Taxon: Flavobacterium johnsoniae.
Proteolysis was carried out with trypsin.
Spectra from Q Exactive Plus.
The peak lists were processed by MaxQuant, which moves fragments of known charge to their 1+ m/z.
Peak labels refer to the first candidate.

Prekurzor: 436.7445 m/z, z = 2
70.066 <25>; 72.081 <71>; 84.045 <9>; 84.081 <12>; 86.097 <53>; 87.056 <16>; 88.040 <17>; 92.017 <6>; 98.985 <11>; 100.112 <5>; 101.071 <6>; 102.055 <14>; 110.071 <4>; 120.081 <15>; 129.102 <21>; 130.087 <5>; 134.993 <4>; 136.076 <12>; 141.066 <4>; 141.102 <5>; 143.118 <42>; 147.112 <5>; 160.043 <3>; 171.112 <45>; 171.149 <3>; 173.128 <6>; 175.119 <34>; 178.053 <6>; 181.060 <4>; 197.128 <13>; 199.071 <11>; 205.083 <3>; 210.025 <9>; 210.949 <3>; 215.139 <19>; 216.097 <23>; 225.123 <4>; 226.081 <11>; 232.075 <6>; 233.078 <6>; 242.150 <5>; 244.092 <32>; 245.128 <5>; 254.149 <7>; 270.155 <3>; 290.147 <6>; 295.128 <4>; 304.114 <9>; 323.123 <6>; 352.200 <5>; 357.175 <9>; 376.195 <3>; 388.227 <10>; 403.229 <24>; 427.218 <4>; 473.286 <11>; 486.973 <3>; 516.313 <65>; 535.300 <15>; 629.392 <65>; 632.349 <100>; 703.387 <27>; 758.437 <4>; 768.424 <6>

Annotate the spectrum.
- E-H2O immonium, 84.05
- L/I immonium, 86.10
- a1, 87.06
- D immonium, 88.04
- E immonium, 102.06
- y1, 175.12
- a2, 216.10
- b2-H2O, 226.08
- b2, 244.09
- y2, 290.15
- b3, 357.18
- y3, 403.23
- y4, 516.31
- y5, 629.39
- y6, 758.44

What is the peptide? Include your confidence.
NEIILDR, probability 99%

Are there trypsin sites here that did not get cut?
Missed cleavages: none.